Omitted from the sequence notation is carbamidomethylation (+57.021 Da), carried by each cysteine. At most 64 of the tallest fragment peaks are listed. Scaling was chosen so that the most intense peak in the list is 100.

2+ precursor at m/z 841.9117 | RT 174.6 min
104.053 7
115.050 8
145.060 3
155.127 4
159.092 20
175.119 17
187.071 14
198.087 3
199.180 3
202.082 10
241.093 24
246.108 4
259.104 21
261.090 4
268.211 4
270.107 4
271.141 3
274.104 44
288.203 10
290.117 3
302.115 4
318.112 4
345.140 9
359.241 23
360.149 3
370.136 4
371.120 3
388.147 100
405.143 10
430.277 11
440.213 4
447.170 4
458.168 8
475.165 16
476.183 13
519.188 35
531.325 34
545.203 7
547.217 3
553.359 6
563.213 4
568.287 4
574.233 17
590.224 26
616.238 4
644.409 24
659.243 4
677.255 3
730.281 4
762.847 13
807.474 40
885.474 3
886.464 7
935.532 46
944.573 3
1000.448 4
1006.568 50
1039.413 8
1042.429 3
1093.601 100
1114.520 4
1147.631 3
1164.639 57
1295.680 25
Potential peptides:
1. (+43.01)-ASGEMASAQYITAALR (confidence 99%)
Mods: carbamylation on the N-terminus
Calculated monoisotopic mass: 1681.8094 Da
Mass error: -0.3 ppm
Intensity explained: 80%
Source protein: Ubiquitin carboxyl-terminal hydrolase 14 (USP14, P54578)
Position in protein: 142-157
Species: Homo sapiens
Measured neutral mass: 1681.809 Da
Fragment matches:
104.053	imm. M
115.050	b1
145.060	internal SG
175.119	y1
187.071	internal GE
202.082	b2
241.093	b3-18
259.104	b3
261.090	internal EM
274.104	internal SGE
288.203	y2
290.117	internal MAS
318.112	internal GEM
359.241	y3
360.149	a4
370.136	b4-18
388.147	b4
405.143	internal SGEM
430.277	y4
519.188	b5
531.325	y5
590.224	b6
644.409	y6
659.243	b7-18
677.255	b7
730.281	b8-18
807.474	y7
935.532	y8
1006.568	y9
1039.413	b10
1093.601	y10
1164.639	y11
1295.680	y12

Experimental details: The sample under study is from Homo sapiens. Sample details: material: cells; strain: 143B.TK- and its rho0 derivative (mixed); method: SILAC labelling, Q Exactive; silac mix: rho0 cells versus parental 143B.TK- cells. The protease here was trypsin. For these spectra the fragmentation method was HCD.